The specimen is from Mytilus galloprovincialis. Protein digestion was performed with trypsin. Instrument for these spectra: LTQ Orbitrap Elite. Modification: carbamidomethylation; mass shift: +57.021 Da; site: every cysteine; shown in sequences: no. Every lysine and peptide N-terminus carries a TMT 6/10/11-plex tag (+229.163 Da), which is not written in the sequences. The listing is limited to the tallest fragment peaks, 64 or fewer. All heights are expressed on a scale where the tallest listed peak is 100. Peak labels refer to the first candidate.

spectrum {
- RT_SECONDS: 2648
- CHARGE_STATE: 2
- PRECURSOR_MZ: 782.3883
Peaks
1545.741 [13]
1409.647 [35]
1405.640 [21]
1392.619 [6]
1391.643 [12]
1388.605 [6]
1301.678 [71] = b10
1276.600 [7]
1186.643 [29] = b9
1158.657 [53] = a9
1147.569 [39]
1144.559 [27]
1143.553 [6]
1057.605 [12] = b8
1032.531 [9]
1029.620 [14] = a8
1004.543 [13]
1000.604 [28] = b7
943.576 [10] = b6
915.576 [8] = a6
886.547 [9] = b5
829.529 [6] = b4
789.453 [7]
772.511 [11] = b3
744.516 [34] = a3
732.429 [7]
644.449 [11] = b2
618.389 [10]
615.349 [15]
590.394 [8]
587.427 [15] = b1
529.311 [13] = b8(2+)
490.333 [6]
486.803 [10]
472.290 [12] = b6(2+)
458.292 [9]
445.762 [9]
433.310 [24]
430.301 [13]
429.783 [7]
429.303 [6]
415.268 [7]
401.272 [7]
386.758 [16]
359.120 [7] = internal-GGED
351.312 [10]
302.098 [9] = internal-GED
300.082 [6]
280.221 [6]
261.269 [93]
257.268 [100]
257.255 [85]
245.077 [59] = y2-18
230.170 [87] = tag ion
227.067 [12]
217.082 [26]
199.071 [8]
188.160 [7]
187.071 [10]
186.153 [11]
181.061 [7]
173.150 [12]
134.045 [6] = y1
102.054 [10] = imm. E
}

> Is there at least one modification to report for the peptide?
No modifications to list.

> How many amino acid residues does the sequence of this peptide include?
12 amino acid residues.

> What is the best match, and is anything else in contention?
KGQGGGGGEDED [very strong]

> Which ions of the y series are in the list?
y1.

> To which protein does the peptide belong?
Small ribosomal subunit protein uS4 (MGAL_10B044863, A0A8B6H5I1), residues 179 to 190.

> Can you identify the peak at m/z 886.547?
m/z 886.547 is labelled b5, which refers to the first 5 residues (KGQGG), charge 1+.